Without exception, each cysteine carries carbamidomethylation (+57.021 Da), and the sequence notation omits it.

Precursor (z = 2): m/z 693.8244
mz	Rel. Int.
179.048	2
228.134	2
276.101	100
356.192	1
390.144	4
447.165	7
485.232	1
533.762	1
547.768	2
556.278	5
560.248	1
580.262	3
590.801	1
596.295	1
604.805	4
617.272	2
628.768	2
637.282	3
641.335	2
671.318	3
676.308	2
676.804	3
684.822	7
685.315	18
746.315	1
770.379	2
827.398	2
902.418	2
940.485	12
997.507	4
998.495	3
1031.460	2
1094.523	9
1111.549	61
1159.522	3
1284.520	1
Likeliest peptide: INQEREGIGNPC
Confidence in the match: 99%
Lower-ranked matches: none
Mods: only the fixed ones; Theoretical neutral mass: 1385.6358 Da; Precursor error: -1.1 ppm; Explained intensity: 95%; Cleavages seen: 11 of 11; Measured neutral mass: 1385.634 Da
Identified fragments: y1 = 179.048, y2 = 276.101, y3 = 390.144, y4 = 447.165, y5 = 560.248, y6 = 617.272, y7 = 746.315, y8 = 902.418, y9 = 1031.460, y10 = 1159.522, y10^2 = 580.262, y11^2 = 637.282, b2 = 228.134, b3 = 356.192, b4 = 485.232, b5 = 641.335, b6 = 770.379, b7 = 827.398, b8 = 940.485, b9 = 997.507, b10 = 1111.549, b10^2 = 556.278, b11^2 = 604.805, y11-NH3^2 = 628.768, b10-NH3 = 1094.523, b10-NH3^2 = 547.768, b11-NH3^2 = 596.295, parent-H2O^2 = 684.822, parent-NH3^2 = 685.315

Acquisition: Fragmented using HCD. The sample consists of synthetic peptides.